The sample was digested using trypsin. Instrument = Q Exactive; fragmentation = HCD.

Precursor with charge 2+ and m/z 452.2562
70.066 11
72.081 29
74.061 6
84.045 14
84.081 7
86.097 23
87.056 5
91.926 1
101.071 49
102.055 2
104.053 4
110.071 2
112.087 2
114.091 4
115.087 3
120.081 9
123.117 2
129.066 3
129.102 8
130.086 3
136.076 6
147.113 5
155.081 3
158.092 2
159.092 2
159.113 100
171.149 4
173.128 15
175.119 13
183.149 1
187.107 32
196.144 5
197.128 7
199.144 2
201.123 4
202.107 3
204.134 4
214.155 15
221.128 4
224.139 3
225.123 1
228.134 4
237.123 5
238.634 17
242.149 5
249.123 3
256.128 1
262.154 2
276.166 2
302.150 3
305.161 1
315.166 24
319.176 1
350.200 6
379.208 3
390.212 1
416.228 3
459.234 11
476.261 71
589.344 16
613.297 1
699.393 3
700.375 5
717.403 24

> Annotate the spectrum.
175.119 [y(1)] | 379.208 [y(3)] | 476.261 [y(4)] | 238.634 [y(4)^2] | 589.344 [y(5)] | 717.403 [y(6)] | 187.107 [b(2)] | 315.166 [b(3)] | 158.092 [y(1)-NH3] | 305.161 [y(2)-NH3] | 459.234 [y(4)-NH3] | 700.375 [y(6)-NH3] | 159.113 [a(2)] | 155.081 [PG internal] | 214.155 [QI-CO internal] | 228.134 [VQ internal] | 242.149 [QI internal] | 302.150 [PGF internal] | 70.066 [imm(P)] | 72.081 [imm(V)] | 84.045 [imm(Q-NH3)] | 86.097 [imm(L/I)] | 101.071 [imm(Q)] | 112.087 [imm(R-NH3)] | 120.081 [imm(F)]

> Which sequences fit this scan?
SVQIPGFR
Probability: 99%
Alternatives: none in contention

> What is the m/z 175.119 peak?
Identity of m/z 175.119: y(1) - the last residue (R), charge 1+.